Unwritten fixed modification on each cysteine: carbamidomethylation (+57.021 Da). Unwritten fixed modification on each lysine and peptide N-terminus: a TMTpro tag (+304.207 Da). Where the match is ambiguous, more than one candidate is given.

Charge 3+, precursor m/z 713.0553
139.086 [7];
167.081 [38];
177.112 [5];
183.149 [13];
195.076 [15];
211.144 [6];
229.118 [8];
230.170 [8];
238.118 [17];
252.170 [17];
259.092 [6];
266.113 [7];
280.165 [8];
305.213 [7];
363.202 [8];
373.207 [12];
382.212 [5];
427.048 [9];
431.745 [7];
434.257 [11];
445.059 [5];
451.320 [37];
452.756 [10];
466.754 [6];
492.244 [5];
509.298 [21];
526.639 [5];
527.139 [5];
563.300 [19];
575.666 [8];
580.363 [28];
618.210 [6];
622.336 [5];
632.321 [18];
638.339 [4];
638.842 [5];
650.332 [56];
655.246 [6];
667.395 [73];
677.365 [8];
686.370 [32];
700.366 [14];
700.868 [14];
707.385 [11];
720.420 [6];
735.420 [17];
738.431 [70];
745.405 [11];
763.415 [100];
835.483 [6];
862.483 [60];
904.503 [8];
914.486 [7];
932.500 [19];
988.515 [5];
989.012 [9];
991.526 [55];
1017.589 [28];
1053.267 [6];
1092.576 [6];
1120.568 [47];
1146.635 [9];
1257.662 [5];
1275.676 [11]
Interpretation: EESLVEELS(-18.01)PASEK
P(correct): 90%
PTMs: dehydration on S9; Theoretical neutral mass: 2136.1447 Da; Bond coverage: 13 of 13; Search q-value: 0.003; Protein: Bcl-2-like protein 13 (BCL2L13, Q9BXK5); Protein positions: 418-431; Protein's organism: Homo sapiens; Neutral mass: 2136.144 Da
Interpreted peaks: 139.086 [int S(-18.01)P-CO], 167.081 [int S(-18.01)P], 229.118 [int VE], 238.118 [int S(-18.01)PA], 259.092 [int EE], 280.165 [int LS(-18.01)P], 305.213 [cleaved tag], 434.257 [b1], 451.320 [y1], 452.756 [y6^2+], 509.298 [y7^2+], 563.300 [b2], 580.363 [y2], 622.336 [a3], 632.321 [b3-H2O], 638.339 [y9^2+], 638.842 [y9^2+ iso1], 650.332 [b3], 667.395 [y3], 707.385 [precursor-NH3^3+], 720.420 [y4-H2O], 735.420 [a4], 738.431 [y4], 745.405 [b4-H2O], 763.415 [b4], 835.483 [y5], 862.483 [b5], 904.503 [y6], 991.526 [b6], 1017.589 [y7], 1092.576 [a7], 1120.568 [b7], 1146.635 [y8], 1257.662 [y9-H2O], 1275.676 [y9]

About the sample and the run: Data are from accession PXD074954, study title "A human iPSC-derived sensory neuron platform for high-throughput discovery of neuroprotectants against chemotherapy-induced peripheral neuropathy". Sample source (organism): Homo sapiens. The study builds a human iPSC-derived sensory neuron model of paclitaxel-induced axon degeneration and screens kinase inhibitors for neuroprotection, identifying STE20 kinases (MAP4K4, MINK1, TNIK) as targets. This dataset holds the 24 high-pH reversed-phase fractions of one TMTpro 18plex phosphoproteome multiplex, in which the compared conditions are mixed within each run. Conditions of this sample: run type: fraction series; extract: Fe-NTA phosphopeptide enrichment; fraction: 17. Enzymatic digestion was performed using trypsin. Which instrument and fragmentation? Orbitrap Ascend and HCD.